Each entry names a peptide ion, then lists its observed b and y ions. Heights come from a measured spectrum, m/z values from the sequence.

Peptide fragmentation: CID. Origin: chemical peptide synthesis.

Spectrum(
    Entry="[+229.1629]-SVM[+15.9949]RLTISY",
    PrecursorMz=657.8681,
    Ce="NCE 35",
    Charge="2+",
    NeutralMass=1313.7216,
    ms2=[(269.113,0.11,"y2"),(317.202,0.09,"b1"),(360.207,0.10,"b4++"),(376.719,0.03,"y6++"),(382.197,0.02,"y3"),(416.271,0.12,"b2"),(450.236,0.16,"y7++"),(467.273,0.16,"b6++"),(483.245,0.05,"y4"),(499.771,0.03,"y8++"),(523.815,0.39,"b7++"),(563.306,0.05,"b3"),(567.331,1.00,"b8++"),(596.329,0.02,"y5"),(719.407,0.04,"b4"),(752.430,0.07,"y6"),(832.491,0.02,"b5"),(899.466,0.07,"y7"),(933.539,0.03,"b6"),(998.534,0.06,"y8"),(1046.623,0.08,"b7"),(1133.655,0.01,"b8")]
)

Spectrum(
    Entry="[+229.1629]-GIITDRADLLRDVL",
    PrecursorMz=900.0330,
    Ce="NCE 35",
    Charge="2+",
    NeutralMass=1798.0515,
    ms2=[(287.192,0.02,"b1"),(400.276,0.10,"b2"),(457.769,0.02,"y8++"),(502.298,0.03,"y4"),(513.360,0.08,"b3"),(535.819,0.04,"y9++"),(536.303,0.08,"b8++"),(592.845,0.01,"b9++"),(614.407,0.05,"b4"),(615.382,0.15,"y5"),(643.857,0.08,"y11++"),(649.388,0.06,"b10++"),(700.399,0.01,"y12++"),(727.438,0.26,"b11++"),(728.466,0.98,"y6"),(729.434,0.97,"b5"),(756.941,0.03,"y13++"),(784.952,0.94,"b12++"),(834.486,0.38,"b13++"),(843.493,0.47,"y7"),(885.536,0.05,"b6"),(914.531,0.07,"y8"),(956.573,0.04,"b7"),(1070.632,0.40,"y9"),(1071.600,1.00,"b8"),(1184.684,0.05,"b9"),(1185.659,0.03,"y10"),(1297.768,0.04,"b10"),(1399.790,0.01,"y12"),(1568.896,0.01,"b12")]
)

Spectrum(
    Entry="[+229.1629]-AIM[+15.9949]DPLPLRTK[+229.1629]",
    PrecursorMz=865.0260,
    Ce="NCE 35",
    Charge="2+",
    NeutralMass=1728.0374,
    ms2=[(414.291,0.03,"b2"),(527.353,0.44,"y7++"),(676.354,0.47,"b4"),(677.392,0.12,"b10++"),(843.561,0.06,"y5"),(1053.698,1.00,"y7")]
)

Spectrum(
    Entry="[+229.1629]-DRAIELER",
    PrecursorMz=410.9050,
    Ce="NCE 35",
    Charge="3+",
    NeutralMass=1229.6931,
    ms2=[(175.119,0.36,"y1"),(209.126,0.01,"y3++"),(251.153,0.26,"b2++"),(286.671,0.09,"b3++"),(304.162,0.05,"y2"),(330.190,0.02,"y5++"),(343.213,0.14,"b4++"),(345.197,0.22,"b1"),(417.246,0.20,"y3"),(443.759,0.27,"y7++"),(464.277,0.29,"b6++"),(501.298,0.03,"b2"),(528.798,1.00,"b7++"),(546.288,0.32,"y4"),(659.372,0.09,"y5"),(730.409,0.10,"y6"),(814.462,0.02,"b5"),(927.546,0.01,"b6")]
)

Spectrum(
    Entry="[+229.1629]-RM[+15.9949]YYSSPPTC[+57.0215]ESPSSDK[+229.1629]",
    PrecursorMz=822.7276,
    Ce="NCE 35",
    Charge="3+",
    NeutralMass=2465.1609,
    ms2=[(289.671,0.03,"y3++"),(348.689,0.01,"b3++"),(376.276,0.38,"y1"),(381.713,0.13,"y5++"),(386.271,0.02,"b1"),(425.229,0.04,"y6++"),(473.736,0.03,"b5++"),(491.303,0.07,"y2"),(517.252,0.08,"b6++"),(533.307,0.02,"b2"),(565.779,0.03,"b7++"),(578.335,0.13,"y3"),(614.305,0.04,"b8++"),(665.367,0.25,"y4"),(668.816,0.03,"y10++"),(696.370,0.02,"b3"),(717.343,0.76,"y11++"),(744.844,0.13,"b10++"),(760.859,0.07,"y12++"),(762.419,1.00,"y5"),(804.375,0.06,"y13++"),(809.366,0.39,"b11++"),(849.452,0.42,"y6"),(852.882,0.30,"b12++"),(859.433,0.03,"b4"),(885.906,0.01,"y14++"),(901.408,0.03,"b13++"),(944.924,0.07,"b14++"),(946.465,0.04,"b5"),(967.438,0.01,"y15++"),(978.494,0.12,"y7"),(988.440,0.05,"b15++"),(1033.497,0.23,"b6"),(1045.953,0.43,"b16++"),(1138.525,0.10,"y8"),(1239.572,0.05,"y9"),(1328.651,0.02,"b9"),(1336.625,0.10,"y10"),(1433.678,0.07,"y11"),(1520.710,0.02,"y12"),(1607.742,0.01,"y13"),(1617.724,0.02,"b11"),(1704.756,0.03,"b12")]
)

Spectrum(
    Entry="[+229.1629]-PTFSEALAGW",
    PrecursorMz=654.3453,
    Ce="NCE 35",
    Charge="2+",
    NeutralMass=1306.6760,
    ms2=[(205.097,0.18,"y1"),(262.119,0.45,"y2"),(333.156,0.30,"y3"),(428.271,0.06,"b2"),(446.240,0.12,"y4"),(517.277,0.10,"y5"),(575.339,0.15,"b3"),(646.320,0.03,"y6"),(662.371,0.03,"b4"),(733.352,0.04,"y7"),(791.414,0.10,"b5"),(862.451,0.24,"b6"),(880.420,0.01,"y8"),(975.535,0.67,"b7"),(981.468,0.03,"y9"),(1046.572,1.00,"b8"),(1103.593,0.72,"b9")]
)